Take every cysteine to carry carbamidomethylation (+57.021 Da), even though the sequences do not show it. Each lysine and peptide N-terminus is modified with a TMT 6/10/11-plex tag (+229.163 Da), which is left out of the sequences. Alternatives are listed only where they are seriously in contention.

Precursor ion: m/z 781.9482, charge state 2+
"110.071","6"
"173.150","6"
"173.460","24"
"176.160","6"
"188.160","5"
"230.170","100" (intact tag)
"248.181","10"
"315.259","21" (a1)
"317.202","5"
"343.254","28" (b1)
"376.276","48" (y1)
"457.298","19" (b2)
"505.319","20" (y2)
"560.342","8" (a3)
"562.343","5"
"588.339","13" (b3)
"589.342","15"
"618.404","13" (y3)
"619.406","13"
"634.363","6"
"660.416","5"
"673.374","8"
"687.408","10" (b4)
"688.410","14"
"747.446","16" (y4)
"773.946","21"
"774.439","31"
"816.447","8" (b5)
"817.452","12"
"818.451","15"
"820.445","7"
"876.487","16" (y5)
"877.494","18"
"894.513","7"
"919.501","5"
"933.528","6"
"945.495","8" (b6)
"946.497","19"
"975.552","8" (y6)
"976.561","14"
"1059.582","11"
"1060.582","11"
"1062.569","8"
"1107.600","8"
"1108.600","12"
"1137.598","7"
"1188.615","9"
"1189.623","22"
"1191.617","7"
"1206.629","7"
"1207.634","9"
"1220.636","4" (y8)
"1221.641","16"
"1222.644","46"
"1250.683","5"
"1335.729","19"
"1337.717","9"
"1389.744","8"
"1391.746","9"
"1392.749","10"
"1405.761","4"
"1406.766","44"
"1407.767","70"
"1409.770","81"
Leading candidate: INMVEELEK [99%]
Elemental formula: C63[13C]8H121N13[15N]2O21S
Monoisotopic mass: 1561.8791 Da
Matched intensity: 32%
Cleavages seen: 8 of 8
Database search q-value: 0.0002
Species: Homo sapiens
Precursor neutral mass: 1561.882 Da
Stretches of unproven order: none

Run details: Species sampled: Homo sapiens. Recorded for this sample: material: sperm from semen; clinical group: normal. Protease for the digest: trypsin. MS2 spectra: HCD, acquired on Orbitrap Fusion.